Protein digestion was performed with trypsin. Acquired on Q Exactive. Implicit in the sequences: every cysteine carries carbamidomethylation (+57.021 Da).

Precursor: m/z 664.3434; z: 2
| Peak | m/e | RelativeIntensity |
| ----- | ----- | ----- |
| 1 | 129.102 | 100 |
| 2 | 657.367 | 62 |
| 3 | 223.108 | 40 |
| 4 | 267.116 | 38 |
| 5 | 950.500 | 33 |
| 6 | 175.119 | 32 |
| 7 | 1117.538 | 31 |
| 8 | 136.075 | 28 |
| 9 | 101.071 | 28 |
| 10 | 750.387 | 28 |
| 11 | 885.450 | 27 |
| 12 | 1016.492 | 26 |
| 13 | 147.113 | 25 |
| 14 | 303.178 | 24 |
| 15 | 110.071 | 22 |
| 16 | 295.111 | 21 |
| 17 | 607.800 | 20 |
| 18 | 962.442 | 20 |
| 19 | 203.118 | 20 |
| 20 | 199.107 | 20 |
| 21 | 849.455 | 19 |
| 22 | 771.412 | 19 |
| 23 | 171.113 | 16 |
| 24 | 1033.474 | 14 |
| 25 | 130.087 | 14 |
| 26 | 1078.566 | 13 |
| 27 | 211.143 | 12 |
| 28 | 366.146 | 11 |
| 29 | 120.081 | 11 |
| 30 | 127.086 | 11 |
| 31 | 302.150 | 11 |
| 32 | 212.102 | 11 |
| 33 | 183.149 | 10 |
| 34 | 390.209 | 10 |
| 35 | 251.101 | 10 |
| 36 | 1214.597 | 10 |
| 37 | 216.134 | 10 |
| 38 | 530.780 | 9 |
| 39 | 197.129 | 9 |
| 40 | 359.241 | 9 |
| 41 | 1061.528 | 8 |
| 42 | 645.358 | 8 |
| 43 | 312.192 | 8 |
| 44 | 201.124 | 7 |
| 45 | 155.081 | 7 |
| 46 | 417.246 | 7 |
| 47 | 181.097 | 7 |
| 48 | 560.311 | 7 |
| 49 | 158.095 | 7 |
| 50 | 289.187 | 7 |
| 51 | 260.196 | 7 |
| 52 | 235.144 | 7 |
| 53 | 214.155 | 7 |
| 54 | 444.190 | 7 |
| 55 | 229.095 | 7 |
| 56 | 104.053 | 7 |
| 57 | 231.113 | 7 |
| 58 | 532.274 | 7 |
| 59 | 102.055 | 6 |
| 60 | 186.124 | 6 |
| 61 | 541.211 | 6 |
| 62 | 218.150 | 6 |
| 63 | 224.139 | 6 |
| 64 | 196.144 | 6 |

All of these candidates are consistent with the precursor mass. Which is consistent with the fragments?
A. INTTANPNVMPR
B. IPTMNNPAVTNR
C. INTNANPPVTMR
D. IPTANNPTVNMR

Candidate B: IPTMNNPAVTNR. b and y ions matched to peaks: 3 for A, 12 for B, 4 for C and 7 for D.

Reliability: 99%
What each peak is: 104.053 -> Imm-M, 158.095 -> y1-17, 175.119 -> y1, 183.149 -> a2, 211.143 -> b2, 312.192 -> b3, 390.209 -> y3, 444.190 -> internal PTMN, 560.311 -> y5, 607.800 -> y11^2, 657.367 -> y6, 771.412 -> y7, 885.450 -> y8, 1016.492 -> y9, 1117.538 -> y10, 1214.597 -> y11
Probable second peptide in the scan: SYQTVNNYAIR [z=2] - 251.101 -> b2, 359.241 -> y3, 750.387 -> y6, 849.455 -> y7, 950.500 -> y8, 1078.566 -> y9